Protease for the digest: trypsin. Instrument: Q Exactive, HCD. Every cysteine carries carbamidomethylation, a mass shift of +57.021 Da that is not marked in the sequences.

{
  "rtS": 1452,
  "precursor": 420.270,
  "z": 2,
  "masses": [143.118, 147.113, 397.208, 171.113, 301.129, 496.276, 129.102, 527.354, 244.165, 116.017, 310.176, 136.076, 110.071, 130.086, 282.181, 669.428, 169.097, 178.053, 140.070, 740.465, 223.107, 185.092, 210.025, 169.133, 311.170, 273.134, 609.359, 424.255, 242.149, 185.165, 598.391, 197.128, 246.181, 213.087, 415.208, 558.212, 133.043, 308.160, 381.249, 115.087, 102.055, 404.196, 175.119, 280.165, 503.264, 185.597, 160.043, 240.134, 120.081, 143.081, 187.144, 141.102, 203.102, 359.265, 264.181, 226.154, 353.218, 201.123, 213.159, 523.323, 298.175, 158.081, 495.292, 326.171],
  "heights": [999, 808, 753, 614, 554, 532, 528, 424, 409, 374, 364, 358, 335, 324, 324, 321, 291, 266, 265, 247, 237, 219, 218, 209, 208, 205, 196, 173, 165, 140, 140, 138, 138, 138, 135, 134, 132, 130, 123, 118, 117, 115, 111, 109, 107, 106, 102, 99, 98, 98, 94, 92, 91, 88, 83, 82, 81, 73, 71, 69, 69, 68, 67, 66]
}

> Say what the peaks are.
147.113: y1 +K, 246.181: y2 +V, 359.265: y3 +I, 527.354: y5 +PA, 264.181: y5(2+), 598.391: y6 +A, 669.428: y7 +A, 740.465: y8 +A, 171.113: b2 +VA, 242.149: b3 +A, 129.102: y1-H2O, 130.086: y1-NH3, 143.118: a2, 240.134: AAP internal, 282.181: PAI internal, 311.170: AAAP internal, 353.218: APAI internal, 381.249: PAIV internal

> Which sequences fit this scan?
VAAAPAIVK
ID confidence: secure